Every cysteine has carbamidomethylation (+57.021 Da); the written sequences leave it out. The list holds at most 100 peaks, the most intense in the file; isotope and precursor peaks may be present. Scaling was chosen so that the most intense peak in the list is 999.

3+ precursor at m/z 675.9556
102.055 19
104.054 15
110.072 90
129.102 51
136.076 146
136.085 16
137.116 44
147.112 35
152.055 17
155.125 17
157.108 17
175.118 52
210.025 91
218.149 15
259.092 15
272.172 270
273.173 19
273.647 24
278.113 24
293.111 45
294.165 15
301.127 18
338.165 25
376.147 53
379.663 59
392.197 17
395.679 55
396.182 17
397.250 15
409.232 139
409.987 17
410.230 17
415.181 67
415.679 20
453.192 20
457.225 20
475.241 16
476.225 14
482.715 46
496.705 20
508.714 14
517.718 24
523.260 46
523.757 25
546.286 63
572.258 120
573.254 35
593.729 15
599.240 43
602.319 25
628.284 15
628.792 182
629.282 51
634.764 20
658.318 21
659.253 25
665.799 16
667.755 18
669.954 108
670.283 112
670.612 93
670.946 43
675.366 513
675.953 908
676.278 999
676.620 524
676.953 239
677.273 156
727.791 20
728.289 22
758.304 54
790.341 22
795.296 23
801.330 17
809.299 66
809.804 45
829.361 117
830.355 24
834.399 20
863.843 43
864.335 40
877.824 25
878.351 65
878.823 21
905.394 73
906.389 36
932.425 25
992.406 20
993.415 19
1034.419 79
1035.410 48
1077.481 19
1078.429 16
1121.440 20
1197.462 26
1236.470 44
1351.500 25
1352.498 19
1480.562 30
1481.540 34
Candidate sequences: {"RHYN[Deamidated]GEAYEDDEHHPR": "99%"}
Formula: C85H116N28O31
Error: +4.4 ppm
Explained intensity: 37%
From protein: DnaJ homolog subfamily A member 1 (DNAJA1, P31689)
Position in protein: 374-389
Taxon: Homo sapiens
Residues the ladder does not order: R1-H2
Ions assigned: 102.055 imm E, 110.072 imm H, 136.076 imm Y, 157.108 y1-H2O, 175.118 y1, 272.172 y2, 273.173 y2 13C, 273.647 y4++, 278.113 b4-NH3++, 293.111 internal-YE, 294.165 b2, 301.127 internal-HY, 338.165 y5++, 379.663 b6++, 392.197 y3-NH3, 395.679 y6++, 396.182 y6++ 13C, 409.232 y3, 415.181 b7++, 415.679 b7++ 13C, 453.192 y7++, 457.225 b3, 496.705 b8++, 508.714 y8-H2O++, 517.718 y8++, 546.286 y4, 572.258 b4, 599.240 y9++, 629.282 b5, 634.764 y10++, 658.318 y5-NH3, 667.755 b11-NH3++, 669.954 parent-H2O+++, 670.283 parent-H2O+++ 13C, 670.612 parent-H2O+++ 13C2, 670.946 parent-H2O+++ 13C3, 727.791 y12++, 728.289 y12++ 13C, 758.304 b6, 790.341 y6, 809.299 b13++, 809.804 b13++ 13C, 829.361 b7, 877.824 b14++, 905.394 y7, 906.389 y7 13C, 992.406 b8, 993.415 b8 13C, 1034.419 y8, 1121.440 b9, 1197.462 y9, 1236.470 b10, 1351.500 b11, 1352.498 b11 13C, 1480.562 b12

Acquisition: Taxonomy: Homo sapiens. Conditions of this sample: material: prostate tissue, FFPE radical prostatectomy; extract: whole cell protein extract, FASP digest; method: super-SILAC spike-in, SAX fractionation, Q Exactive. Proteolytic enzyme: trypsin. Fragmentation mode: HCD.